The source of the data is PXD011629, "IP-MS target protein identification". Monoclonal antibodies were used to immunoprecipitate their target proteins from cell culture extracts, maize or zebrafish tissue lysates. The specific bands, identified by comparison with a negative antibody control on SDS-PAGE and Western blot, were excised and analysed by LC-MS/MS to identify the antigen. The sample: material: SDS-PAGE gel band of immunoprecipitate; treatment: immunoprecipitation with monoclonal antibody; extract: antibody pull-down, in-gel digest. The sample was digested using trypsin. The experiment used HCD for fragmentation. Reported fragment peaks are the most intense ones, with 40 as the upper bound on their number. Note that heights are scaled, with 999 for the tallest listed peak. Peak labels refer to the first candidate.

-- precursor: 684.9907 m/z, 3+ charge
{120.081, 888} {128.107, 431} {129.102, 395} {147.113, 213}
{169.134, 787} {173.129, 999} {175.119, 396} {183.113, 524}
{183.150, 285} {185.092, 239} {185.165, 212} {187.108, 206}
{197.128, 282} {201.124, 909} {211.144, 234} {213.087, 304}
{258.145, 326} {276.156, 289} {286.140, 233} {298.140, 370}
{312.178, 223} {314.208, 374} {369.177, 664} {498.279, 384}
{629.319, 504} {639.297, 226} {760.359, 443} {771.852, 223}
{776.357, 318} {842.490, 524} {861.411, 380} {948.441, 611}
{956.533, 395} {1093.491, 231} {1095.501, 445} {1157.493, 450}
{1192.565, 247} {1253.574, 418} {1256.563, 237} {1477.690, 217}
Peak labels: y1+ at 147.11; y2+ at 276.16; y5+ at 639.30; y6+ at 776.36; y9+ at 1157.49; y10+ at 1256.56; b2+ at 201.12; y1-H2O+ at 129.10; y2-H2O+ at 258.15; y9-CH4SO+ at 1093.49; y10-CH4SO+ at 1192.57; y13-CH4SO+ at 1477.69; b2-H2O+ at 183.11; b3-H2O+ at 298.14; a2+ at 173.13; int. GDI at 286.14; int. DPVG at 369.18; immonium F at 120.08
Peptide: VTDPVGDIVSFM[+15.9949]HSFEEK, 0.90
Mods: oxidation on M12 | Formula: C91H137N21O31S | Calculated mass: 2051.9510 Da | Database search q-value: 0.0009 | Organism: Homo sapiens | Residues whose order the peaks leave open: V1-T2, D3-I8, S10-M12, S14-E16
Probable co-eluting peptide: LSNTQGVVSAFSTMMSVHR (3+), giving y1+ at 175.12; y2+ at 312.18; y4+ at 498.28; y5+ at 629.32; y6+ at 760.36; y7+ at 861.41; y8+ at 948.44; y9+ at 1095.50; y11+ at 1253.57